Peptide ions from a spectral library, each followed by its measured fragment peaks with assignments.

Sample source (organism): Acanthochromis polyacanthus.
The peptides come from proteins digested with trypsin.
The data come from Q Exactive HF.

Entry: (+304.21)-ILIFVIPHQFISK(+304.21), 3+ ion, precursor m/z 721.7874
235.119(1000) <internal-PH>|201.183(986)|890.602(738) <b5+>|418.295(737) <b1+>|791.530(686) <b4+>
644.463(643) <b3+>|219.193(635)|531.380(627) <b2+>|538.349(564) <y2+>|110.072(517) <imm(H)>
143.100(492)|451.314(470) <y1+>|207.124(415) <internal-PH-CO>|798.502(415) <y4+>|305.210(400) <cleaved tag>
363.175(382) <internal-PHQ>|1160.656(365) <y7+>|891.592(359)|1003.683(342) <b6+>|145.109(338)
686.719(331)|147.107(303)|205.190(303)|651.426(284) <y3+>|175.119(230)
141.102(213)|223.200(210)|926.550(208) <y5+>|161.110(201)|136.075(200)
704.725(199)|166.061(195)|668.710(189)|163.098(180)|909.536(123) <y5-NH3+>
139.086(117)|626.774(111)|157.097(111)|149.116(108)|266.124(108) <internal-HQ>
799.494(107)|203.184(98)|390.296(97) <a1+>|160.087(96)|374.239(94) <internal-LIF>
165.117(91)|221.194(83)|608.765(81)|247.143(80) <internal-FV>|942.473(78)
141.092(74)|640.720(73)|539.344(70)|252.144(65)|233.163(64)
623.325(63) <internal-PHQFI>|227.175(59) <internal-LI>
Posterior probability: 99%

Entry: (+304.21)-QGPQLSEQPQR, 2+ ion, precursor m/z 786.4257
300.173(1000)|433.269(607) <b1+>|1139.579(468) <y10+>|1267.638(449)|160.088(352)
685.434(331)|163.098(291)|201.183(273)|426.253(222)|1250.613(201)
528.288(199) <y4+>|1082.559(194) <y9+>|400.230(177) <y3+>|175.119(177) <y1+>|219.194(156)
490.290(148) <b2+>|383.203(146) <y3-NH3+>|147.107(122)|141.103(121)|744.364(117) <y6+>
143.100(105)|628.378(105)|585.334(103)|203.130(102)|405.274(101) <a1+>
162.094(100)|305.210(98) <cleaved tag>|145.111(97)|226.119(95)|166.102(94)
1431.756(83)|1353.658(79)|1249.631(75)|205.190(73)|161.110(63)
857.445(63) <y7+>|1172.630(63) <b8+>|139.087(62)|149.116(62)|165.117(60)
272.107(58)|299.169(56)|1427.745(56)|715.399(52) <b4+>|1044.559(51) <b7+>
159.103(50)|322.237(44)|432.267(44)|828.487(43) <b5+>|1149.563(43)
682.376(43)|511.265(38) <y4-NH3+>|657.334(36) <y5+>|366.178(34)|777.915(32) <precursor-NH3++>
158.081(31)|510.279(29) <y4-H2O+>|223.201(29)|122.063(29)|1122.555(28) <y10-NH3+>
145.100(28)|243.145(27)|157.097(27)|101.071(26) <imm(Q)>
Posterior probability: 99%

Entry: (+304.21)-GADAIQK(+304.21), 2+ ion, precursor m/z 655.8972
201.183(1000)|219.194(592)|433.269(505) <b2+>|1006.583(373)|451.317(356) <y1+>
143.100(347)|145.110(310)|205.190(306)|548.295(276) <b3+>|147.108(255)
305.210(221) <cleaved tag>|619.331(213) <b4+>|877.525(203)|203.184(190)|141.103(184)
149.117(183)|732.417(177) <b5+>|139.087(174)|223.201(174)|362.231(136) <b1+>
161.111(118)|405.274(109) <a2+>|221.194(107)|163.098(106)|860.479(102) <b6+>
1092.603(101)|564.400(98)|1005.595(97)|763.500(91) <y4+>|988.566(90)
392.274(85)|160.087(80)|188.111(77)|579.374(74) <y2+>|165.118(73)
434.267(68)|404.278(65)|1166.688(63)|1170.686(59)|419.253(57)
157.097(56)|141.093(55)|562.347(53) <y2-NH3+>|746.396(45)|1093.583(44)
159.104(44)|692.454(42) <y3+>|1148.660(41)|704.415(40)|166.101(38)
322.235(37)|879.503(37)|406.259(35)|580.362(35)|549.291(32)
1088.571(32)|987.557(31)|1167.662(31)|226.118(31)|731.417(30)
175.119(30)|859.491(29)|1091.583(29)|388.284(29)
Posterior probability: 99%

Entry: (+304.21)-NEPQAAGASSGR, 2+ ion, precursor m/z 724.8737
901.450(1000) <y10+>|1144.536(737)|419.253(550) <b1+>|548.297(533) <b2+>|201.184(341)
520.302(282) <a2+>|175.119(244) <y1+>|160.088(202)|163.098(199)|219.194(185)
1030.494(184) <y11+>|147.109(154)|534.263(150) <y6+>|145.110(134)|605.299(117) <y7+>
676.337(113) <y8+>|1127.505(113)|1230.556(112)|141.103(109)|1231.544(94)
773.407(93) <b4+>|1012.478(91) <y11-H2O+>|158.093(90) <y1-NH3+>|162.095(89)|203.184(88)
374.232(86)|1304.635(85)|143.100(84)|205.137(74)|226.119(73) <internal-PQ>
844.446(72) <b5+>|1302.639(71)|305.211(71) <cleaved tag>|205.191(67)|276.174(67)
1308.648(67)|716.364(66) <precursor-NH3++>|149.116(65)|884.432(65) <y10-NH3+>|165.118(64)
406.205(61) <y4+>|159.104(59)|166.102(57)|391.257(53) <a1+>|830.414(52)
330.111(48)|161.111(47)|629.335(46)|1027.491(43)|112.087(43) <imm(R-NH3)>
141.093(42)|1126.516(41)|804.394(40) <y9+>|1287.615(40)|915.483(40) <b6+>
215.114(38) <y2-NH3+>|223.201(38)|623.394(38)|389.178(38) <y4-NH3+>|1286.616(36)
1291.624(36)|221.194(35)|297.156(35) <internal-PQA>|231.125(35)
Posterior probability: 99%

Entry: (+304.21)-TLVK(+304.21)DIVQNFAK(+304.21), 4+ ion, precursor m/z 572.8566
451.315(1000) <y1+>|201.183(918)|219.193(745)|522.352(653) <y2+>|583.371(392) <b5++>
205.190(383)|143.100(328)|305.210(312) <cleaved tag>|145.110(274)|223.201(274)
519.344(266) <b2+>|147.108(257)|110.072(243)|139.086(217)|149.117(182)
161.110(182)|141.103(174)|548.332(162)|406.255(158) <b1+>|418.295(139)
639.911(130) <b6++>|388.240(129)|160.088(126)|163.098(125)|203.183(123)
136.076(122)|175.119(118)|783.467(111) <y4+>|669.421(110) <y3+>|165.117(104)
618.414(103) <b3+>|101.071(102) <imm(Q)>|201.124(101)|157.096(98)|861.530(97)
162.094(96)|228.135(95)|153.109(94)|221.194(94)|243.108(84)
450.314(84)|234.124(82)|554.814(79)|226.081(78)|166.102(75)
689.444(75) <b7++>|322.237(70)|103.055(69)|323.222(69)|647.405(65)
163.111(65)|531.380(63)|159.104(61)|947.552(60)|102.055(54)
760.485(53) <internal-LVK(+304.21)D>|894.502(50) <y5-NH3+>|501.331(48) <b2-H2O+>|229.118(48)|129.102(34)
342.178(33) <internal-VQN>|141.094(33)|159.091(33)|623.324(33)
Posterior probability: 99%